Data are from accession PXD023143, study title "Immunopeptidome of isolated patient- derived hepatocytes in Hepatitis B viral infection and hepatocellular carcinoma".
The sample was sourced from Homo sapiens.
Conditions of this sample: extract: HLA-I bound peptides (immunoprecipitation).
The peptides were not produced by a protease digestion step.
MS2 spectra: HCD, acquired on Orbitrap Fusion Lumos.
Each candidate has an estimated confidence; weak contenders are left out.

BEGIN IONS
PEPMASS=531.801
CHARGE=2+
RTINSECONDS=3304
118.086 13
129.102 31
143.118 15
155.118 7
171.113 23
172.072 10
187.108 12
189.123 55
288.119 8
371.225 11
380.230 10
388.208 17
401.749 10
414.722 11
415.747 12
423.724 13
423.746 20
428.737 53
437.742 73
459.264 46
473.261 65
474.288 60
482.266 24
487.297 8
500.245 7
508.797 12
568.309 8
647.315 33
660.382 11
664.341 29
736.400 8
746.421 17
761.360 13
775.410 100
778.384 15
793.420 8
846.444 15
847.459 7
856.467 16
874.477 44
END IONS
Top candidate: DVREFKVAV
P(correct): 0.99
Mods: none
Formula: C48H79N13O14
Calculated mass: 1061.5869 Da
Matched intensity: 61%
Neutral mass: 1061.587 Da
Residues the ladder does not order: V2-E4
Identified fragments: 118.09 (y(1)), 171.11 (y(2)-H2O), 187.11 (a(2)), 189.12 (y(2)), 388.21 (b(6)^2), 415.75 (y(7)-H2O^2), 428.74 (b(7)-H2O^2), 437.74 (b(7)^2), 473.26 (b(8)^2), 474.29 (y(8)^2), 500.25 (b(4)), 647.32 (b(5)), 775.41 (b(6)), 856.47 (b(7)-H2O), 874.48 (b(7))